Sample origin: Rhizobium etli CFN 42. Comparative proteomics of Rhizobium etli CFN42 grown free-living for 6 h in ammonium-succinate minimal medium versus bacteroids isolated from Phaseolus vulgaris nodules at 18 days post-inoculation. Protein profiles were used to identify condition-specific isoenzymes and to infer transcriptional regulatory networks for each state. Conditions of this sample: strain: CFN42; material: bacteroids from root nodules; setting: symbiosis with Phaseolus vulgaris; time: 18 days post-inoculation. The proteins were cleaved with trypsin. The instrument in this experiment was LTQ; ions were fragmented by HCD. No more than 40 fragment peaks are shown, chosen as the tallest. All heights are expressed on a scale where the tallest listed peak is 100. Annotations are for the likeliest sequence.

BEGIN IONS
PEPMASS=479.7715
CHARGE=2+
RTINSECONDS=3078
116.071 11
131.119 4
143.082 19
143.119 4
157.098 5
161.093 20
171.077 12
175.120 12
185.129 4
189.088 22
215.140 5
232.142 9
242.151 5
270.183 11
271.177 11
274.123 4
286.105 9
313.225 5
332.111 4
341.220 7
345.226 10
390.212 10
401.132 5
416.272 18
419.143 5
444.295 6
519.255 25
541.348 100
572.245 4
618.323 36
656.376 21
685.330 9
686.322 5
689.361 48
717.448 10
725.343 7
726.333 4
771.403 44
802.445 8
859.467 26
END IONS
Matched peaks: y6 = 689.361; y5 = 618.323; y8 = 859.467; y4 = 519.255; y1 = 175.120; b3 = 270.183; y3 = 390.212; y7 = 802.445; b4 = 341.220; a4 = 313.225; GLA internal = 242.151; b2 = 157.098
Possible sequences:
* VGLAVESQR, probability 0.99
Modified residues: none; Monoisotopic mass: 957.5243 Da; Error: +4.3 ppm; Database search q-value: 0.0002; Taxon: Rhizobium etli; Precursor neutral mass: 957.528 Da; Order not shown by the fragments: S7-Q8
Further peaks fit a co-eluting peptide: STDDPVLGR (2+), giving b2 = 189.088; y2 = 232.142; y3 = 345.226; b4 = 419.143; y4 = 444.295; y5 = 541.348; y6 = 656.376; y7 = 771.403